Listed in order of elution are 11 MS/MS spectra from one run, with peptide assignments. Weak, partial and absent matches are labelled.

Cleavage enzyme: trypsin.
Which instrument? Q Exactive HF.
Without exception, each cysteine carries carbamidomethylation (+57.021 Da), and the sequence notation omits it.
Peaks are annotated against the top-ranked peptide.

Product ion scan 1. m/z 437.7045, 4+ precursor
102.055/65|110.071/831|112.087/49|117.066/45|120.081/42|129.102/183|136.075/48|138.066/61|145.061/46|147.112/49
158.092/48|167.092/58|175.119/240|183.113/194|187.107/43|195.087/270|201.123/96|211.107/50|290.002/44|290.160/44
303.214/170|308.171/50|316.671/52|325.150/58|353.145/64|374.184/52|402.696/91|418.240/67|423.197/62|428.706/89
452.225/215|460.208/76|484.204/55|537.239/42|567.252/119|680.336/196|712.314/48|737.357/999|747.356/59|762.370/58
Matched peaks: [(147.112, "y1"), (747.356, "b7"), (129.102, "y1-H2O"), (201.123, "y2-NH3"), (120.081, "Imm-F"), (136.075, "Imm-Y")]
Candidates, best first:
1. TGPVTQYGDMQFM(ox)GAK at M+1 - 15%
2. TGPVTQYGDM(ox)QFMGAK at M+1 - 15%
The fragments leave the site open.

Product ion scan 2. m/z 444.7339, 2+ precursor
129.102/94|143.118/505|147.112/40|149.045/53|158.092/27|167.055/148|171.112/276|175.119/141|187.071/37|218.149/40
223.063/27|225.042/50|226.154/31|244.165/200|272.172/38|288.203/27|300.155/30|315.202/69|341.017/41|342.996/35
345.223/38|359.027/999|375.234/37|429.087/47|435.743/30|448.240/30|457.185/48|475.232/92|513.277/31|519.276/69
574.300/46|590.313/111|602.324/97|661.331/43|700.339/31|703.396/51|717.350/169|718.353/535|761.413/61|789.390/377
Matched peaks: [(147.112, "y1"), (244.165, "y2"), (315.202, "y3"), (475.232, "y4"), (574.300, "y5"), (661.331, "y6"), (718.353, "y7"), (789.390, "y8"), (171.112, "b2"), (129.102, "y1-H2O"), (226.154, "y2-H2O"), (700.339, "y7-H2O"), (143.118, "a2")]
Candidates, best first:
1. VAGSVCAPK - 75%

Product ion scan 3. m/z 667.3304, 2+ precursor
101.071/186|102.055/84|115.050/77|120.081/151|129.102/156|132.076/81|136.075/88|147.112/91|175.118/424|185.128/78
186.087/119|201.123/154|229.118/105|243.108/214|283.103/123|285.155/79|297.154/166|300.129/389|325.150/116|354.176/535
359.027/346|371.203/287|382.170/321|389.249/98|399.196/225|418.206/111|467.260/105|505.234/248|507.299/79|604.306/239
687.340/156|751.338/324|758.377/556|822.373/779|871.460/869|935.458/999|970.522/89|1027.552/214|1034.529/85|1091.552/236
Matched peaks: -
Candidates, best first: unidentified

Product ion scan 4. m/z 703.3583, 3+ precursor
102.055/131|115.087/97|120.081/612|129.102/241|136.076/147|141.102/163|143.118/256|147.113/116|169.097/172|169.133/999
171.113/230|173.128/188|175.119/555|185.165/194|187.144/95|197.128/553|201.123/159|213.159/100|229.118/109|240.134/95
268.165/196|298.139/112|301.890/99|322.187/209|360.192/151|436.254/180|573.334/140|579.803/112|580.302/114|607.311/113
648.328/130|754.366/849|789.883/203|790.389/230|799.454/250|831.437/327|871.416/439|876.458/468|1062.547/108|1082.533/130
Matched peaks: [(175.119, "y1"), (831.437, "y6"), (1082.533, "y8"), (648.328, "y10^2+"), (754.366, "y12^2+"), (789.883, "y13^2+"), (871.416, "y14^2+"), (171.113, "b2"), (268.165, "b3"), (143.118, "a2"), (360.192, "int PVY"), (102.055, "Imm-E"), (136.076, "Imm-Y"), (790.389, "y13^2+ 13C")]
Candidates, best first:
1. GIPVYAPDNVNHPLW(diox)VER - 80%

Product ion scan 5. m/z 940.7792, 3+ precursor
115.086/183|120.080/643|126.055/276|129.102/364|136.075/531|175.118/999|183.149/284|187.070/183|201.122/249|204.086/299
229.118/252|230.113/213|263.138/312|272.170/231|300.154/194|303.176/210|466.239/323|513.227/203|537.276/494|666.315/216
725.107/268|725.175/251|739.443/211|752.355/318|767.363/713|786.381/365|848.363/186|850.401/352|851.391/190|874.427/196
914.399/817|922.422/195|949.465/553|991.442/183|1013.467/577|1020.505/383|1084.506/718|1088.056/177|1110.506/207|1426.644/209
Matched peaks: [(175.118, "y1"), (303.176, "y2"), (466.239, "y3"), (537.276, "y4"), (666.315, "y5"), (767.363, "y6"), (914.399, "y7"), (1013.467, "y8"), (1084.506, "y9"), (1426.644, "y13"), (263.138, "b2"), (752.355, "b6"), (1110.506, "b9"), (850.401, "y7-CH4SO"), (949.465, "y8-CH4SO"), (1020.505, "y9-CH4SO"), (991.442, "b8-H2O"), (201.122, "int VE-CO"), (229.118, "int VE"), (513.227, "int PSVGDG"), (120.080, "Imm-F"), (136.075, "Imm-Y")]
Candidates, best first:
1. YVVENFQETPSVGDGLAVM(ox)TEAYQR at M+1 - 99%

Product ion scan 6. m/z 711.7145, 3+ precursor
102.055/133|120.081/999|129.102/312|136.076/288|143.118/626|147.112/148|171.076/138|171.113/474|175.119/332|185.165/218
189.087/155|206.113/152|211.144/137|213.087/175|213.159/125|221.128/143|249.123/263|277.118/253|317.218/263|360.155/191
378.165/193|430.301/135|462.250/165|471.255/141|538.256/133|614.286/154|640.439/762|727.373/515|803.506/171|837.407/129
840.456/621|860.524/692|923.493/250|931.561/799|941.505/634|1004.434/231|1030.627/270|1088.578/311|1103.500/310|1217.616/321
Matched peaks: [(147.112, "y1"), (317.218, "y3"), (430.301, "y4"), (640.439, "y6"), (803.506, "y7"), (860.524, "y8"), (931.561, "y9"), (1030.627, "y10"), (171.113, "b2"), (1004.434, "b9"), (1103.500, "b10"), (129.102, "y1-H2O"), (143.118, "a2"), (211.144, "int PL"), (102.055, "Imm-E"), (136.076, "Imm-Y")]
Candidates, best first:
1. GIEEQM(ox)KN(deam)GVVAGYPLIGLK - 85%

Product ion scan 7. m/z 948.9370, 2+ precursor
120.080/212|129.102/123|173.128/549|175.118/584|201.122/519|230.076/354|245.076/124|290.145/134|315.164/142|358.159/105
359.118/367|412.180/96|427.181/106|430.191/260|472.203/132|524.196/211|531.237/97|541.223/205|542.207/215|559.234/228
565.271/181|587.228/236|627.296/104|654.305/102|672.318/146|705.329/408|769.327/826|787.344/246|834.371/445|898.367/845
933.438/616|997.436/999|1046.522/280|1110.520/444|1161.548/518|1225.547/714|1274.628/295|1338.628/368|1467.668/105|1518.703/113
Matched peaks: -
Candidates, best first: no peptide assigned

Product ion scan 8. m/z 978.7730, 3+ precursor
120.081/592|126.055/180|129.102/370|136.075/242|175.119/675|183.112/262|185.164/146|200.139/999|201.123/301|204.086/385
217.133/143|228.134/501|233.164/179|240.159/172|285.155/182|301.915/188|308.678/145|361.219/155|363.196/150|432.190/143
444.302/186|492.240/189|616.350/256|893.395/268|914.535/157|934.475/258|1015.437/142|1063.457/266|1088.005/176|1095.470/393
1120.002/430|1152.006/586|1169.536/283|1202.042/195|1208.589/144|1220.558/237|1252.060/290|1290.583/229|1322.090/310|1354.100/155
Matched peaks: [(175.119, "y1"), (444.302, "y3"), (616.350, "y5"), (308.678, "y5^2+"), (1095.470, "y18^2+"), (1152.006, "y19^2+"), (1252.060, "y21^2+"), (1354.100, "y23^2+"), (228.134, "b2"), (285.155, "b3"), (432.190, "b4"), (1322.090, "y23-CH4SO^2+"), (200.139, "a2"), (183.112, "int TV-H2O"), (201.123, "int TV"), (120.081, "Imm-F")]
Candidates, best first:
1. NLGM(ox)TVICDDNMM(diox)IEGIFTDGDLRR - 20%
2. NLGM(ox)TVICDDNM(diox)MIEGIFTDGDLRR - 15%
The fragments leave the site open.

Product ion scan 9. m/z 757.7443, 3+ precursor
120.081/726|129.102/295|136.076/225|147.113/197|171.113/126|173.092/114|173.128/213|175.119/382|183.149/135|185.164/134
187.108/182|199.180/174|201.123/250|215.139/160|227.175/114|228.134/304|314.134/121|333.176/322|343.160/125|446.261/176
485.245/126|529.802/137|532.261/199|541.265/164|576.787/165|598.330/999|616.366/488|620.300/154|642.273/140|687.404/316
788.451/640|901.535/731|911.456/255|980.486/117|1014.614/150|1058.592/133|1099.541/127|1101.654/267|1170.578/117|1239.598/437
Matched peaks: [(147.113, "y1"), (333.176, "y3"), (446.261, "y4"), (616.366, "y6"), (687.404, "y7"), (788.451, "y8"), (901.535, "y9"), (1014.614, "y10"), (1101.654, "y11"), (485.245, "b4"), (598.330, "b5"), (911.456, "b8"), (1099.541, "b10"), (1170.578, "b11"), (980.486, "b9-H2O"), (541.265, "b10-H2O^2+"), (576.787, "b11-H2O^2+"), (1239.598, "b12-H2O"), (620.300, "b12-H2O^2+"), (129.102, "a1"), (171.113, "int GL"), (173.092, "int TA"), (173.128, "int SI-CO"), (199.180, "int IL-CO"), (201.123, "int SI"), (215.139, "int LT"), (227.175, "int IL"), (228.134, "int NL"), (314.134, "int PTD"), (343.160, "int DNL")]
Candidates, best first:
1. (fo)-KVDNLPTDSTASILTAGLLGEK - 40%
2. K(fo)VDNLPTDSTASILTAGLLGEK - 25%
The fragments leave the site open.

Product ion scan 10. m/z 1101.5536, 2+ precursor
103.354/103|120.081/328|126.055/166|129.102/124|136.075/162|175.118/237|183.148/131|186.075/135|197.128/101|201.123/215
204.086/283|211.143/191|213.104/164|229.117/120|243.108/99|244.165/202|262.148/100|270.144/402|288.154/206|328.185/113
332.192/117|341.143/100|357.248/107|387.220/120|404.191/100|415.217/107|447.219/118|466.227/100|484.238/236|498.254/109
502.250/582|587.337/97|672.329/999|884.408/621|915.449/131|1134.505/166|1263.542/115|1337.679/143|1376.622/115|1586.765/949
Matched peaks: [(332.192, "y3"), (447.219, "y4"), (672.329, "y6"), (884.408, "y8"), (1134.505, "y10"), (1263.542, "y11"), (1376.622, "y12"), (1586.765, "y14"), (288.154, "b3"), (387.220, "b4"), (502.250, "b5"), (129.102, "y1-H2O"), (270.144, "b3-H2O"), (484.238, "b5-H2O"), (183.148, "int IP-CO"), (201.123, "int SI"), (211.143, "int IP"), (229.117, "int DI"), (328.185, "int IVD"), (341.143, "int DPQ"), (415.217, "int SIVD"), (136.075, "Imm-Y")]
Candidates, best first:
1. SSIVDIPLLESYPDPQDQGK at M+1 - 99%

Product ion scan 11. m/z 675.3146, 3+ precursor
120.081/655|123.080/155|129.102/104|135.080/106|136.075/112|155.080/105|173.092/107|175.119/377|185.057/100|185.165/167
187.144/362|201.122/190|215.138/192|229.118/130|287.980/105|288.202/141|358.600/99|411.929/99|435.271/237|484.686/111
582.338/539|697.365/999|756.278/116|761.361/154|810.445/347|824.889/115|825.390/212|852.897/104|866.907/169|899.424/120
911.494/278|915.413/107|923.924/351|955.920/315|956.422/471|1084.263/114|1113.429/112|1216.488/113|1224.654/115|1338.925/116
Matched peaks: [(175.119, "y1"), (288.202, "y2"), (435.271, "y3"), (582.338, "y4"), (697.365, "y5"), (810.445, "y6"), (911.494, "y7"), (824.889, "y13^2+"), (955.920, "y15^2+"), (229.118, "b2"), (756.278, "b6"), (1113.429, "b9"), (923.924, "y15-CH4SO^2+"), (201.122, "a2"), (187.144, "int TI-CO"), (215.138, "int TI"), (120.081, "Imm-F"), (825.390, "y13^2+ 13C"), (956.422, "y15^2+ 13C")]
Candidates, best first:
1. IDM(ox)QETIDETLDFFLR with a sodium ion in place of a proton (+21.982 Da) (unlocalised) - 90%